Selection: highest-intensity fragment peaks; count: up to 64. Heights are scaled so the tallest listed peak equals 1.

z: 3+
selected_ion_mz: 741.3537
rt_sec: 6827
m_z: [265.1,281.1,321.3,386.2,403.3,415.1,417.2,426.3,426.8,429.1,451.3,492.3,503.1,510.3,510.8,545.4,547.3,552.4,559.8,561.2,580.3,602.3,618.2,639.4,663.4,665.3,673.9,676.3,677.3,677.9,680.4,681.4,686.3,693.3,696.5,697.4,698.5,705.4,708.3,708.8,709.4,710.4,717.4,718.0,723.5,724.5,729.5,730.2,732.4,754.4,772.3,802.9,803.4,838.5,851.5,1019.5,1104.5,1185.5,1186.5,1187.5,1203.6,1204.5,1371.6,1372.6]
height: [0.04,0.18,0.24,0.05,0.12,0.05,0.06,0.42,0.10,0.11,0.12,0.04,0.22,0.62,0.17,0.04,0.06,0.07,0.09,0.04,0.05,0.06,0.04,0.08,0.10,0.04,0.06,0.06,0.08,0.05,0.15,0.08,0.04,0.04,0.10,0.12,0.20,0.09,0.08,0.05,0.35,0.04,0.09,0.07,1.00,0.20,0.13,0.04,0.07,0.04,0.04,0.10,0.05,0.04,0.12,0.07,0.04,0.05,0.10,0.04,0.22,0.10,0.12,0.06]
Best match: TEDSNAGNSGGNVPAPDSTK(tmtpro) (99%)
Modifications: a TMTpro tag on K20
Elemental formula: C83[13C]7H145N25[15N]2O38
Mass error: -1.2 ppm
Explained intensity: 40%
Bond coverage: 11 of 19
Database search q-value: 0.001
Protein: Golgin subfamily A member 3 (GOLGA3, Q08378)
Taxon: Homo sapiens
Precursor neutral mass: 2221.039 Da
Order taken from the database: T1-N5, G7-N8, G10-N12, P14-A15
Fragment matches: 415.1 -> b4-H2O; 426.3 -> y5(2+); 451.3 -> y1; 510.3 -> y7(2+); 547.3 -> b5; 552.4 -> y2; 559.8 -> y8(2+); 602.3 -> b13(2+); 618.2 -> b6; 639.4 -> y3; 673.9 -> y11(2+); 677.3 -> b15-H2O(2+); 686.3 -> b15(2+); 717.4 -> y12(2+); 754.4 -> y4; 772.3 -> b8-NH3; 802.9 -> y14(2+); 838.5 -> y15(2+); 851.5 -> y5; 1019.5 -> y7; 1104.5 -> b12; 1185.5 -> b13-H2O; 1186.5 -> b13-NH3; 1187.5 -> b13-NH3 M+1; 1203.6 -> b13; 1204.5 -> b13 M+1; 1371.6 -> b15; 1372.6 -> b15 M+1

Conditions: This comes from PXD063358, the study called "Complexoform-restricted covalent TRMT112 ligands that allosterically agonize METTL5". Origin (species): Homo sapiens. Ramos cells treated with competitors (50 µM, 3 h) then alkyne probes (10 µM, 1 h); lysate click-conjugated to biotin-azide, streptavidin-enriched, on-bead trypsin digest, TMT labelled, fractionated; C18 nanoLC, Orbitrap MS3-based TMT quantification. Sample conditions: strain: Ramos; material: cells; extract: streptavidin enrichment of probe-labelled proteins (protein-directed ABPP); method: TMT multiplex, MS3, Orbitrap; multiplexed conditions: DMSO or competitors FWG-1A, FWG-1B, FWG-2A, FWG-2B (50 µM, 3 h) followed by alkyne probes FWG-3A, FWG-3B, FWG-4A, FWG-4B (10 µM, 1 h); fraction: 02. Proteolysis was carried out with trypsin. Fragmentation was done with CID. Fragments were measured at unit resolution, so match them within 0.5 m/z.